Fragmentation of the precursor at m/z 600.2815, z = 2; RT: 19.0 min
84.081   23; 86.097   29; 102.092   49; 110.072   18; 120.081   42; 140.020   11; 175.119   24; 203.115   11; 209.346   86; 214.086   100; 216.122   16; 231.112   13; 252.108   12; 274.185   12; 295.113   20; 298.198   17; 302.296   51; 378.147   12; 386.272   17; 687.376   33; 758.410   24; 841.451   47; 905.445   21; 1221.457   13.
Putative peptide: FM(ox)M(ox)ANGEIVR - 0.99
Modifications: oxidation on M2 and oxidation on M3
Monoisotopic mass: 1198.5475 Da
Matched intensity: 39%
Bond coverage: 5 of 9
Measured neutral mass: 1198.548 Da
Explained peaks:
* 175.119 = y1
* 274.185 = y2
* 687.376 = y6
* 758.410 = y7
* 905.445 = y8
* 295.113 = b2
* 841.451 = y8-CH4SO
* 231.112 = b2-CH4SO
* 378.147 = b3-CH4SO
* 86.097 = immonium L/I
* 120.081 = immonium F

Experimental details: The study covers Hordeum vulgare and Rhizopus arrhizus. Proteins were subjected to digestion with trypsin. Note that the data were acquired on Q Exactive HF with HCD fragmentation.